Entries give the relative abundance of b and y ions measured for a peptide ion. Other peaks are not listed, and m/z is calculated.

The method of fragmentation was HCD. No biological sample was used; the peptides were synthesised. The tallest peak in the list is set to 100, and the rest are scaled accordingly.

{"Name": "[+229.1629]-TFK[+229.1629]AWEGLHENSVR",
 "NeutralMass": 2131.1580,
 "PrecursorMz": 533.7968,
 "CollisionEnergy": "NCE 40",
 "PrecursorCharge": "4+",
 "msms": [[159.092, 21, "immonium W"], [175.119, 55, "y1"], [274.187, 4, "y2"], [331.218, 8, "b1"], [361.219, 11, "y3"], [371.186, 31, "y6^2+"], [418.276, 17, "b3^2+"], [427.728, 1, "y7^2+"], [453.794, 39, "b4^2+"], [456.238, 1, "y8^2+"], [475.262, 39, "y4"], [478.286, 5, "b2"], [510.294, 4, "b9^3+"], [546.834, 38, "b5^2+"], [553.308, 4, "b10^3+"], [591.323, 4, "b11^3+"], [604.305, 64, "y5"], [611.355, 44, "b6^2+"], [639.866, 100, "b7^2+"], [653.356, 3, "b13^3+"], [696.408, 25, "b8^2+"], [741.364, 31, "y6"], [835.544, 2, "b3"], [854.448, 4, "y7"], [901.481, 2, "y13^2+"], [906.581, 2, "b4"], [911.469, 15, "y8"], [1040.512, 7, "y9"], [1226.591, 3, "y10"], [1278.725, 2, "b7"], [1297.628, 2, "y11"]]}

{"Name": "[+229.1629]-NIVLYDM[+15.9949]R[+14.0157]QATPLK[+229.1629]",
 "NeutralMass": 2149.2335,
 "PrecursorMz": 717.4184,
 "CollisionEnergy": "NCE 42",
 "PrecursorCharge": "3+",
 "msms": [[293.710, 8, "y3^2+"], [344.213, 79, "b1"], [376.276, 62, "y1"], [457.297, 76, "b2"], [489.360, 10, "y2"], [528.840, 14, "y7^2+"], [556.366, 80, "b3"], [586.413, 100, "y3"], [602.358, 11, "y8^2+"], [669.450, 56, "b4"], [687.460, 23, "y4"], [758.497, 18, "y5"], [832.513, 14, "b5"], [886.556, 8, "y6"], [947.540, 48, "b6"]]}

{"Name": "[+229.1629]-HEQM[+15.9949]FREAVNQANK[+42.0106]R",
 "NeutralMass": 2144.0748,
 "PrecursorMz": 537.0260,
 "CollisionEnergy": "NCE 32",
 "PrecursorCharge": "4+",
 "msms": [[175.119, 9, "y1"], [184.118, 1, "b1^2+"], [230.137, 3, "y3^2+"], [248.639, 2, "b2^2+"], [265.656, 4, "y4^2+"], [312.669, 14, "b3^2+"], [329.685, 3, "y5^2+"], [345.224, 15, "y2"], [367.229, 11, "b1"], [386.186, 6, "b4^2+"], [386.707, 4, "y6^2+"], [401.864, 5, "b7^3+"], [425.543, 32, "b8^3+"], [458.566, 12, "b9^3+"], [459.267, 100, "y3"], [496.272, 7, "b2"], [496.580, 44, "b10^3+"], [530.305, 82, "y4"], [537.771, 3, "b6^2+"], [539.266, 15, "b11^3+"], [562.945, 1, "b12^3+"], [602.293, 8, "b7^2+"], [624.330, 6, "b3"], [637.811, 69, "b8^2+"], [658.363, 18, "y5"], [687.345, 68, "b9^2+"], [744.367, 60, "b10^2+"], [761.383, 3, "y12^2+"], [772.406, 9, "y6"], [808.396, 14, "b11^2+"], [843.915, 1, "b12^2+"]]}

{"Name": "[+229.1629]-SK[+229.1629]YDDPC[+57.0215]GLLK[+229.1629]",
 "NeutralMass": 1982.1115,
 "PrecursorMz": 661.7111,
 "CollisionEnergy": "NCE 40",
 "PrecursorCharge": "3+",
 "msms": [[317.202, 5, "b1"], [337.734, 4, "b2^2+"], [376.276, 32, "y1"], [419.265, 3, "b3^2+"], [476.779, 40, "b4^2+"], [489.360, 23, "y2"], [534.292, 100, "b5^2+"], [582.819, 2, "b6^2+"], [602.444, 6, "y3"], [659.465, 17, "y4"], [662.834, 4, "b7^2+"], [674.460, 2, "b2"], [691.345, 10, "b8^2+"], [747.887, 3, "b9^2+"], [819.496, 9, "y5"], [916.549, 44, "y6"], [952.550, 6, "b4"], [1031.576, 4, "y7"], [1067.577, 13, "b5"], [1309.666, 1, "y9"]]}